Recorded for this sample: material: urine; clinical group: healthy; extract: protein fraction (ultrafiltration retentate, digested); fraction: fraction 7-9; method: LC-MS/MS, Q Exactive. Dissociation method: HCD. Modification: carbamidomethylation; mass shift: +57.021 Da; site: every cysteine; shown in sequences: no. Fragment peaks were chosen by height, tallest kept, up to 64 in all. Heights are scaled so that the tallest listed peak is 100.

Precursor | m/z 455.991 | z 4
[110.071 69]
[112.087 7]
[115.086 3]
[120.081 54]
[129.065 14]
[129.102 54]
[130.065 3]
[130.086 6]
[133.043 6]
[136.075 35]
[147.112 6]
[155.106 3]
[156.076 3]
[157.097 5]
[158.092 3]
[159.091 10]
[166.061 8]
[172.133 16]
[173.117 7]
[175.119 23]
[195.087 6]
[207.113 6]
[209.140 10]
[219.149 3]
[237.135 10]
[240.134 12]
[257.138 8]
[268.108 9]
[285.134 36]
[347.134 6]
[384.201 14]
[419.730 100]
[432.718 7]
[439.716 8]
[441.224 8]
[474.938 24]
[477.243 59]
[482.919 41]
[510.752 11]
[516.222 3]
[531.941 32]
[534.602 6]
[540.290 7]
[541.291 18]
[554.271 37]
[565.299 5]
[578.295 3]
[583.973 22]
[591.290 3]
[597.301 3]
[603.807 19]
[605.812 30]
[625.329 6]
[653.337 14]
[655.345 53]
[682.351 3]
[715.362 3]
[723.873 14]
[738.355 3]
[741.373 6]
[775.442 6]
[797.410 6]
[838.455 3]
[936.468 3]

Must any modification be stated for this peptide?
Yes, this peptide has deamidation on N9.

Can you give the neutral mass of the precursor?
The value is 1819.935 Da, the product of (m/z − 1.00728) and 4.

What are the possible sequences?
AGVFHVEKN[Deamidated]GRYSISR (prob. 99%)

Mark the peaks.
175.119 [y1], 625.329 [y5], 838.455 [y7], 419.730 [y7(2+)], 477.243 [y8(2+)], 541.291 [y9(2+)], 605.812 [y10(2+)], 655.345 [y11(2+)], 482.919 [y12(3+)], 797.410 [y13(2+)], 531.941 [y13(3+)], 583.973 [y15(3+)], 129.065 [b2], 158.092 [y1-NH3], 597.301 [y10-NH3(2+)], 715.362 [y12-NH3(2+)], 129.102 [int GV-CO], 157.097 [int GV], 209.140 [int HV-CO], 237.135 [int HV], 257.138 [int FH-CO], 285.134 [int FH], 384.201 [int VFH], 441.224 [int GVFH], 110.071 [immonium H], 112.087 [immonium R-NH3], 120.081 [immonium F], 136.075 [immonium Y]

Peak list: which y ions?
y1, y5, y7, y8, y9, y10, y11, y12, y13 and y15.